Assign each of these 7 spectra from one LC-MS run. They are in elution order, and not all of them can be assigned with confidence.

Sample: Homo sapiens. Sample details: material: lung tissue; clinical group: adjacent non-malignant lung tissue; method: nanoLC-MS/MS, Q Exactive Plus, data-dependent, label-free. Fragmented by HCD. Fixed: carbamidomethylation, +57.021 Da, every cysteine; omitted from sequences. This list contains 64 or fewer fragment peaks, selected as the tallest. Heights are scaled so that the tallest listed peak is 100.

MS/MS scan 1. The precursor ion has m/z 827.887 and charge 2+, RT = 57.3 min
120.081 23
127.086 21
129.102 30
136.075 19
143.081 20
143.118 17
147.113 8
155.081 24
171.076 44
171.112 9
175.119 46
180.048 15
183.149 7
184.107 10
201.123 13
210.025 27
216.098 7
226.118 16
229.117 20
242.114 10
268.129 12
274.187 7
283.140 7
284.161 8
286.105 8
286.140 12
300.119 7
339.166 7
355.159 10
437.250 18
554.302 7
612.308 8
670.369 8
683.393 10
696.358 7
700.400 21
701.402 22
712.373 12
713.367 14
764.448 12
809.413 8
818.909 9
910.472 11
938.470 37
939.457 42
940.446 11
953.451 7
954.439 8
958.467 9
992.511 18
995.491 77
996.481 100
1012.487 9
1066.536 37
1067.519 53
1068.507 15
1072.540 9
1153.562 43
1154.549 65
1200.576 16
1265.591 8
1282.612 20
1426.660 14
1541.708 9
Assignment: IDGSQSAGPEFQ[Deamidated]YVR (65%) or IDGSQ[Deamidated]SAGPEFQYVR (35%)
Fragment matches (top candidate): 120.08 imm F, 127.09 internal-GP-28, 136.08 imm Y, 155.08 internal-GP, 175.12 y1, 201.12 a2, 216.10 internal-SQ, 226.12 internal-AGP, 229.12 b2, 268.13 b3-18, 274.19 y2, 286.14 b3, 355.16 b4-18, 437.25 y3, 713.37 y5, 939.46 y7, 996.48 y8, 1067.52 y9, 1154.55 y10, 1265.59 y11-17, 1282.61 y11, 1426.66 y13, 1541.71 y14

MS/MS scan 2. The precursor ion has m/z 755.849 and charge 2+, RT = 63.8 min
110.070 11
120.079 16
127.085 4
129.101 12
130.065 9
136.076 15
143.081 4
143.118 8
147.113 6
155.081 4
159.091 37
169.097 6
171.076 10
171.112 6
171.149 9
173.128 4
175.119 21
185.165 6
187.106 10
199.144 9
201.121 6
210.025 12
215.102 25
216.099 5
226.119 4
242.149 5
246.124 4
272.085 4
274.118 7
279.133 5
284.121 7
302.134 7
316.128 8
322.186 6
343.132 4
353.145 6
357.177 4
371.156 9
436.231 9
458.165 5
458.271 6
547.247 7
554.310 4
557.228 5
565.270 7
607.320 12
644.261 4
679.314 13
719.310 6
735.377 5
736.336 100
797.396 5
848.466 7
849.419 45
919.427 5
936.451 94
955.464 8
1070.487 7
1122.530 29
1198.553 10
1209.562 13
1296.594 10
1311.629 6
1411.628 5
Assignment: VDSSWSIGNENFR (99%)
Mods: none
Fragment matches: 120.08 imm F, 143.12 internal-IG-28, 159.09 imm W, 171.11 internal-IG, 173.13 internal-SI-28, 175.12 y1, 187.11 a2, 201.12 internal-SI, 215.10 b2, 246.12 internal-SW-28, 274.12 internal-SW, 284.12 b3-18, 302.13 b3, 322.19 y2, 371.16 b4-18, 436.23 y3, 565.27 y4, 644.26 b6-18, 679.31 y5, 719.31 y6-17, 736.34 y6, 849.42 y7, 919.43 y8-17, 936.45 y8, 1122.53 y9, 1209.56 y10, 1296.59 y11, 1411.63 y12

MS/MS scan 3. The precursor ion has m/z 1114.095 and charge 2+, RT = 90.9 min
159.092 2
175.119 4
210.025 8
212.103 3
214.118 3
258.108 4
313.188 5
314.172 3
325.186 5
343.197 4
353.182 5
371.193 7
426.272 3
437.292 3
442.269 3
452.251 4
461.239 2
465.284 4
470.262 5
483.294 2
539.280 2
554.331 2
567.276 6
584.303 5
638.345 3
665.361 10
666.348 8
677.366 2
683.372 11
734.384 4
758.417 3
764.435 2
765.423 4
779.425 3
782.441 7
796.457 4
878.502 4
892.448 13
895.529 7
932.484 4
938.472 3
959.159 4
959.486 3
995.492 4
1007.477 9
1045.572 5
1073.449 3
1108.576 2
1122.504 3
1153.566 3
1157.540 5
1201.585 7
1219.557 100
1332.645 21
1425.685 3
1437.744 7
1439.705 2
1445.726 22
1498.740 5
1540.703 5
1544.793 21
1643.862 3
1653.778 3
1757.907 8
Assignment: EAGLVNVVLIPDN[Deamidated]GTGGSWSLK (90%)
Mods: deamidation on N13
Fragment matches: 159.09 imm W, 214.12 internal-VN, 258.11 b3, 313.19 internal-VNV, 343.20 a4, 353.18 b4-18, 371.19 b4, 426.27 internal-LVNV, 442.27 a5, 452.25 b5-18, 470.26 b5, 567.28 b6-17, 584.30 b6, 665.36 b7-18, 666.35 b7-17, 677.37 y6, 683.37 b7, 734.38 y7, 764.44 b8-18, 782.44 b8, 878.50 b9-17, 892.45 y9, 895.53 b9, 1007.48 y10, 1122.50 y11, 1219.56 y12, 1332.65 y13, 1445.73 y14, 1544.79 y15, 1643.86 y16, 1757.91 y17

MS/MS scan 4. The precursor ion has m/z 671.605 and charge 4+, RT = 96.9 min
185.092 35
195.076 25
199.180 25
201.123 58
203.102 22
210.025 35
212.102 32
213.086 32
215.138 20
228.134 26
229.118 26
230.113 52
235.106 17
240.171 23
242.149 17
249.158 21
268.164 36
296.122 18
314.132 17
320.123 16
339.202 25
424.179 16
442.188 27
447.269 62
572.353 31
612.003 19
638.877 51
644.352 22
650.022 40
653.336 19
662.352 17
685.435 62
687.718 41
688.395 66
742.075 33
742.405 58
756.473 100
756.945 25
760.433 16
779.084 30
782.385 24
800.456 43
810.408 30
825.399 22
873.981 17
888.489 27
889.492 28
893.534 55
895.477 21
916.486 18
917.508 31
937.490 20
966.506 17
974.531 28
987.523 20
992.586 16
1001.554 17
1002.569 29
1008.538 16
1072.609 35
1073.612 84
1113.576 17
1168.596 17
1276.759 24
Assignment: ETTQYLNSFSHVGAGVVHAINAIVR (99%)
Mods: none
Fragment matches: 203.10 a2, 213.09 b2-18, 228.13 internal-VGA, 314.13 b3-18, 442.19 b4-18, 447.27 y8^2+, 572.35 y5, 612.00 y18^3+, 638.88 y13^2+, 650.02 y19^3+, 685.44 y6, 687.72 y20^3+, 742.08 y21^3+, 742.41 y21^3+ isotope, 756.47 y7, 756.95 y15^2+, 800.46 y16^2+, 873.98 y17^2+, 893.53 y8, 917.51 y18^2+, 974.53 y19^2+, 1276.76 y13

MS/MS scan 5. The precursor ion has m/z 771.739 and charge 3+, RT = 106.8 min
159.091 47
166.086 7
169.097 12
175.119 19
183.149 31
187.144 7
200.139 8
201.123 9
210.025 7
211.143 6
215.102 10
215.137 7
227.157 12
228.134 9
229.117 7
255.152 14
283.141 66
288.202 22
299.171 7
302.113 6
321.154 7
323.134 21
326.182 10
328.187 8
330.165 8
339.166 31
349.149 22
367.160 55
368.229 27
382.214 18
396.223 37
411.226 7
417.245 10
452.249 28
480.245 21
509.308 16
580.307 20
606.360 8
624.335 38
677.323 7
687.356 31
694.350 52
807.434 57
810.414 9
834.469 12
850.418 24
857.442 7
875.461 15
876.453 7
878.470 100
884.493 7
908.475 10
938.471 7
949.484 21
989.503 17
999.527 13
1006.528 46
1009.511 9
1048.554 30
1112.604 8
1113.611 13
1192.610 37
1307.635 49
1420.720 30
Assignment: QGTPLPANILDWQALNYEIR at M+1 (70%) or Q[Deamidated]GTPLPANILDWQALNYEIR (20%)
Fragment matches (top candidate): 159.09 imm W, 169.10 internal-PA, 175.12 y1, 183.15 internal-PL-28, 200.14 internal-NI-28, 201.12 internal-LD-28, 211.14 internal-PL, 228.13 internal-NI, 229.12 internal-LD, 283.14 internal-PAN, 288.20 y2, 299.17 internal-ANI, 302.11 internal-DW, 339.17 y5-17^2+, 367.16 b4-17, 396.22 internal-LPAN, 417.25 y3, 480.25 b5-17, 509.31 internal-PANIL, 580.31 y4, 606.36 internal-PLPANI, 624.34 internal-PANILD, 677.32 y5-17, 694.35 y5, 807.43 y6, 875.46 b9-17, 878.47 y7, 908.48 y15^2+, 989.50 y8-17, 1006.53 y8, 1192.61 y9, 1307.64 y10, 1420.72 y11

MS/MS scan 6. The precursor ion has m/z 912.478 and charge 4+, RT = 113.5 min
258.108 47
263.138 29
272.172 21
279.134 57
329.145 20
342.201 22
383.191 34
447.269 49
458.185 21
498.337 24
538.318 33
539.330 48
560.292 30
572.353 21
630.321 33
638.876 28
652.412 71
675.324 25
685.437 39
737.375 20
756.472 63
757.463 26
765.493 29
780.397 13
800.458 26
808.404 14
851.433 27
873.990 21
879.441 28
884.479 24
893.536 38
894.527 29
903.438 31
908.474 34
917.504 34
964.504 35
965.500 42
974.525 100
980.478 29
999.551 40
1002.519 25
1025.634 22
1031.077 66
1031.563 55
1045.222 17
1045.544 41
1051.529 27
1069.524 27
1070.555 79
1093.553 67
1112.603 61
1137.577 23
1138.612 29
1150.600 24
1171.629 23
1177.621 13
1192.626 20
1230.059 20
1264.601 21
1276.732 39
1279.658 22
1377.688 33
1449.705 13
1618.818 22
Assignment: N[Deamidated]LTAIHEALETTQYLNSFSHVGAGVVHAINAIVR (90%)
Mods: deamidation on N1
Fragment matches: 383.19 b4-18, 447.27 y8^2+, 572.35 y5, 638.88 y13^2+, 685.44 y6, 756.47 y7, 780.40 b7, 800.46 y16^2+, 851.43 b8, 873.99 y17^2+, 893.54 y8, 917.50 y18^2+, 964.50 b9, 965.50 b9 isotope, 974.53 y19^2+, 1031.08 y20^2+, 1045.22 y29^3+, 1093.55 b10, 1112.60 y21^2+, 1276.73 y13, 1377.69 b26^2+

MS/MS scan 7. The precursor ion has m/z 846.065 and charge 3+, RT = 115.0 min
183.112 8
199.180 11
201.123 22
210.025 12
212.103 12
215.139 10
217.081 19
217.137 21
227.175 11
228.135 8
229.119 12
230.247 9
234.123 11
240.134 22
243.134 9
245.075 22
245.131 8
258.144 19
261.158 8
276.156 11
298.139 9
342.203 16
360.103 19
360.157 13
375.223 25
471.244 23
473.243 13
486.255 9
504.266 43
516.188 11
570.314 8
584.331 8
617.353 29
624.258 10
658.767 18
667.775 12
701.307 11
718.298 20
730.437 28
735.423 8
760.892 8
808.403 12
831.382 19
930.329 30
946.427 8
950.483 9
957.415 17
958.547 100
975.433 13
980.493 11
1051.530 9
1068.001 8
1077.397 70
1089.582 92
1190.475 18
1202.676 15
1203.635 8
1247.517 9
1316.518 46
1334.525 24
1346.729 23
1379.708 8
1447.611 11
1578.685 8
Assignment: DEDPDKDDFLGSLMIDLIEVEK (90%)
Mods: none
Fragment matches: 183.11 internal-SL-18, 199.18 internal-LI-28, 201.12 internal-SL, 215.14 internal-IE-28, 217.08 a2, 217.14 internal-LM-28, 227.18 internal-LI, 229.12 internal-ID, 243.13 internal-IE, 245.08 b2, 245.13 internal-LM, 258.14 y2-18, 261.16 internal-FL, 276.16 y2, 342.20 internal-IDL, 360.10 b3, 360.16 internal-MID, 375.22 y3, 471.24 internal-DLIE, 473.24 internal-LMID, 486.26 y4-18, 504.27 y4, 617.35 y5, 624.26 b11^2+, 658.77 b12-18^2+, 667.78 b12^2+, 730.44 y6, 930.33 b8, 958.55 y8, 1077.40 b9, 1089.58 y9, 1190.48 b10, 1202.68 y10, 1247.52 b11, 1316.52 b12-18, 1334.53 b12, 1346.73 y12, 1447.61 b13, 1578.69 b14